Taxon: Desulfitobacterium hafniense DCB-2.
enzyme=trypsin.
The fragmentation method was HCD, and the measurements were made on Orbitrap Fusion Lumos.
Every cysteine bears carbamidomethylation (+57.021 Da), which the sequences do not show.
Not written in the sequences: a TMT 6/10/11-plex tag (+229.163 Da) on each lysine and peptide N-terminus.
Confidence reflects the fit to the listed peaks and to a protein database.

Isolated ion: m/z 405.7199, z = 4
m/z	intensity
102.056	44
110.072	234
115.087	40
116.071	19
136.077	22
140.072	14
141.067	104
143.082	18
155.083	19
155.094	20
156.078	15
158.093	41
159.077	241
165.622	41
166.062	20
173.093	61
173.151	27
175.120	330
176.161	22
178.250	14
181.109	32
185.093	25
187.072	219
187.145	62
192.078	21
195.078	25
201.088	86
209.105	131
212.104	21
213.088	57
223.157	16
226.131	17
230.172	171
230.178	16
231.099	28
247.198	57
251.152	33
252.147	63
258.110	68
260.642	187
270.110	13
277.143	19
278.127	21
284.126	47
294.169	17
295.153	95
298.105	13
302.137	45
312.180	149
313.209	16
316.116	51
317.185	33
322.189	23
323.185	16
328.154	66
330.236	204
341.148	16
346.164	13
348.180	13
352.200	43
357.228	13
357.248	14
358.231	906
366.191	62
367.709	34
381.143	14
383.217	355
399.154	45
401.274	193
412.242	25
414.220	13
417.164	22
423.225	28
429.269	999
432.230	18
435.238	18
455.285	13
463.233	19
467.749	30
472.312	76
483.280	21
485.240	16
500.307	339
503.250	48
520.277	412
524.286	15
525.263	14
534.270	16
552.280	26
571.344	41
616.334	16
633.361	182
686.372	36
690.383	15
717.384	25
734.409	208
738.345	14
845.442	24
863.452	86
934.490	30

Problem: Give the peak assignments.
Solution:
175.120 y1 +R
312.180 y2 +H
383.217 y3 +A
520.277 y4 +H
260.642 y4^2
633.361 y5 +L
317.185 y5^2
734.409 y6 +T
367.709 y6^2
863.452 y7 +E
432.230 y7^2
934.490 y8 +A
467.749 y8^2
525.263 y9^2 +D
358.231 b1 +Q
429.269 b2 +A
500.307 b3 +A
571.344 b4 +A
686.372 b5 +D
158.093 y1-NH3
294.169 y2-H2O
295.153 y2-NH3
366.191 y3-NH3
503.250 y4-NH3
616.334 y5-NH3
717.384 y6-NH3
845.442 y7-H2O
423.225 y7-H2O^2
412.242 b2-NH3
483.280 b3-NH3
330.236 a1
401.274 a2
472.312 a3
115.087 AA-CO internal
143.082 AA internal
159.077 AD-CO internal
173.093 AE-CO internal
181.109 HA-CO internal
187.072 AD internal
201.088 AE internal
209.105 HA internal
213.088 ET-H2O internal
223.157 LH-CO internal
231.099 ET internal
251.152 LH internal
258.110 AAD internal
284.126 AET-H2O internal
298.105 DAE-H2O internal
302.137 AET internal
316.116 DAE internal
322.189 LHA internal
346.164 HAH internal
352.200 TLH internal
417.164 DAET internal
102.056 immonium E
110.072 immonium H
230.172 whole tag

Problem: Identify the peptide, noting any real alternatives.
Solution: QAAADAETLHAHR, secure

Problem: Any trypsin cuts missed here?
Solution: Zero missed sites.

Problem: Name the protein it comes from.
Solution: Rubrerythrin (Dhaf_2295, B8FT92), residues 44 to 56.

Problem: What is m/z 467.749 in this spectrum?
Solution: That peak, m/z 467.749, is y8^2: the last 8 residues (AETLHAHR), charge 2+.

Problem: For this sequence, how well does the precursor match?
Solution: Theoretical m/z = 405.7167, thus error = +7.8 ppm.